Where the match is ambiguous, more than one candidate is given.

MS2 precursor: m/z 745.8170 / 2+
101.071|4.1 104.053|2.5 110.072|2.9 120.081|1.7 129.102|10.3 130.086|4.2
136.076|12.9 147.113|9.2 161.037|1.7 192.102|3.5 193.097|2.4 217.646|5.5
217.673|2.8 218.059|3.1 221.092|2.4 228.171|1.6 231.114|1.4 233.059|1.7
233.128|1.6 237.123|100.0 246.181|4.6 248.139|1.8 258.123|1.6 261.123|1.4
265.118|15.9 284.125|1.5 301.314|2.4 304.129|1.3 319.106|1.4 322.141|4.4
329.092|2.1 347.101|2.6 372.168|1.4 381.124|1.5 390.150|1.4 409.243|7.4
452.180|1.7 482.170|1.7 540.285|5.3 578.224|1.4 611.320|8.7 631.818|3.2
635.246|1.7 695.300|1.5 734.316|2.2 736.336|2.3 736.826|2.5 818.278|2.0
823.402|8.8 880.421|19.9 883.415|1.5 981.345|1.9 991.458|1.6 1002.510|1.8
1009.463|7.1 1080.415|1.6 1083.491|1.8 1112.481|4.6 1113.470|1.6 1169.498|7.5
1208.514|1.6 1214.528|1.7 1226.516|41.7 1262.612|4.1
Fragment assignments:
147.11  y1 +K
246.18  y2 +V
409.24  y3 +Y
540.29  y4 +M
611.32  y5 +A
823.40  y7 +PD
880.42  y8 +G
1009.46  y9 +E
1112.48  y10 +C
1169.50  y11 +G
1226.52  y12 +G
695.30  y13++ +Y
265.12  b2 +TY
322.14  b3 +G
482.17  b5 +GC
129.10  y1-H2O
130.09  y1-NH3
228.17  y2-H2O
991.46  y9-H2O
1208.51  y12-H2O
304.13  b3-H2O
237.12  a2
161.04  int GC
193.10  int YG-CO
218.06  int GGC
221.09  int YG
233.06  int CE
284.13  int EGP
347.10  int GGCE
381.12  int YGGC
578.22  int PDAMY
104.05  Imm-M
136.08  Imm-Y
Putative peptide: TYGGCEGPDAMYVK (prob. 99%)
Error: -1.5 ppm
Intensity explained: 82%
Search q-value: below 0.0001
From protein: Elongin-C (Eloc, P83940)
Precursor neutral mass: 1489.619 Da
Stretches of unproven order: P8-D9

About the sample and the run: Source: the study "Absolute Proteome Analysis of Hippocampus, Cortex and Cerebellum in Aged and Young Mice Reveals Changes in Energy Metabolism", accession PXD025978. The sample material stems from Mus musculus. The sample: strain: C57BL/10J; extract: SDS lysate, MED FASP LysC and trypsin digest. The proteins underwent trypsin digestion. Fragment spectra were generated by HCD and measured on Q Exactive HF.